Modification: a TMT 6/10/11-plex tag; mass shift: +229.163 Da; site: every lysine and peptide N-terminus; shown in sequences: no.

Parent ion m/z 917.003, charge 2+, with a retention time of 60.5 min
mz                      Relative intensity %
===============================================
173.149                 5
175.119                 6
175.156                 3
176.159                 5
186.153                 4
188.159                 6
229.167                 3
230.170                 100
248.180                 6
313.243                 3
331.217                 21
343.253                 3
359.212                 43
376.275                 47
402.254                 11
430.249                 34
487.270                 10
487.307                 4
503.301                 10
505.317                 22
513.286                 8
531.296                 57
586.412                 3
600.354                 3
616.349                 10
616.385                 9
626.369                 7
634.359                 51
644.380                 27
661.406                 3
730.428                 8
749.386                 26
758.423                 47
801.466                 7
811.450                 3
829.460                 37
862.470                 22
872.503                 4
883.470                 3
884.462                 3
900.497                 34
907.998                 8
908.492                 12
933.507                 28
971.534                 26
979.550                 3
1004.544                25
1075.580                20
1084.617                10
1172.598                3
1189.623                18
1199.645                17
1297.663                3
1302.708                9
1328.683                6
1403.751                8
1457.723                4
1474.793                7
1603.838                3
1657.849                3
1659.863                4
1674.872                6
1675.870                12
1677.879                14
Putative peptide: EATLNAAALDEEK (almost certain, 99%)
PTMs: only the fixed ones
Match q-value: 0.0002
Precursor neutral mass: 1831.991 Da
Assigned peaks: 230.17 -> cleaved tag | 531.30 -> b3 | 634.36 -> y3 | 376.28 -> y1 | 758.42 -> b5 | 359.21 -> b1 | 829.46 -> b6 | 900.50 -> b7 | 430.25 -> b2 | 933.51 -> y6 | 644.38 -> b4 | 749.39 -> y4 | 971.53 -> b8 | 1004.54 -> y7 | 862.47 -> y5 | 505.32 -> y2 | 331.22 -> a1 | 1075.58 -> y8 | 1189.62 -> y9 | 1199.65 -> b10 | 908.49 -> prec-NH3^2+ | 402.25 -> a2 | 616.35 -> y3-H2O | 503.30 -> a3 | 1084.62 -> b9 | 1302.71 -> y10 | 616.39 -> a4 | 730.43 -> a5 | 513.29 -> b3-H2O | 1403.75 -> y11 | 908.00 -> prec-H2O^2+ | 801.47 -> a6 | 626.37 -> b4-H2O | 1474.79 -> y12 | 1328.68 -> b11 | 487.31 -> y2-H2O | 1457.72 -> b12 | 872.50 -> a7 | 1172.60 -> y9-NH3 | 883.47 -> b7-NH3 | 811.45 -> b6-H2O

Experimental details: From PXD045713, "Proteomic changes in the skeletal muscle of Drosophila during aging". The analysed material came from Drosophila melanogaster. Experimental condition: run type: fraction series; strain: w1118; material: thorax (skeletal muscle), male; mixed conditions: age 1 week and 8 weeks; fraction: 1. Proteolysis: trypsin. Instrument = Orbitrap Fusion; fragmentation = HCD.